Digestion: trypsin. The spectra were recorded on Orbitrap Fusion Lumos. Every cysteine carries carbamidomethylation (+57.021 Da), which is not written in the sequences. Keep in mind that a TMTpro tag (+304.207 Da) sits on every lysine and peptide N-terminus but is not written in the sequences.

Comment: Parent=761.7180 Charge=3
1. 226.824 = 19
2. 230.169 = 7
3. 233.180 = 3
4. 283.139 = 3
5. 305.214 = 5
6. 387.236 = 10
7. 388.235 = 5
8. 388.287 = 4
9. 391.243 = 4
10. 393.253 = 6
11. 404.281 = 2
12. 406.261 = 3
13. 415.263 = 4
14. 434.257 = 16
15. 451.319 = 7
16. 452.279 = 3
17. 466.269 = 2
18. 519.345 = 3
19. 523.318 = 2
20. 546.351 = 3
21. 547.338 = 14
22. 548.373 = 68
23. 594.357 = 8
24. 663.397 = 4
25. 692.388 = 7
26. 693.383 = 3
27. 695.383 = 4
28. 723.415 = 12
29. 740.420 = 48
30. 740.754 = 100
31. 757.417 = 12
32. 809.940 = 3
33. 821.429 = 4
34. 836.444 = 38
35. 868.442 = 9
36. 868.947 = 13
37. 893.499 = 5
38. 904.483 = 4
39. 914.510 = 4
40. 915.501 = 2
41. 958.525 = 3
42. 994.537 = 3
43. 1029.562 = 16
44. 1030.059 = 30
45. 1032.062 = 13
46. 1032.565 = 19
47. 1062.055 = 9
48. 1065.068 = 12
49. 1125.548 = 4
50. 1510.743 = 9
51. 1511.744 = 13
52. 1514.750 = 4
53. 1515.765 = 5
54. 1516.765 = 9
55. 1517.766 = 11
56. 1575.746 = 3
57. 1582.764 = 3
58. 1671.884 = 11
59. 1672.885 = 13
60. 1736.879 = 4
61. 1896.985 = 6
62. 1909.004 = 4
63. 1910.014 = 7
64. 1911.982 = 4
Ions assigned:
- cleaved tag, 305.21
- y1, 451.32
- b1, 452.28
- b2, 523.32
- b3, 594.36
- y4, 692.39
- b4, 757.42
- y5, 821.43
- b5, 904.48
Candidates, best first:
1. FAAYFQQGNMESN[Ammonia-loss]GK - 0.35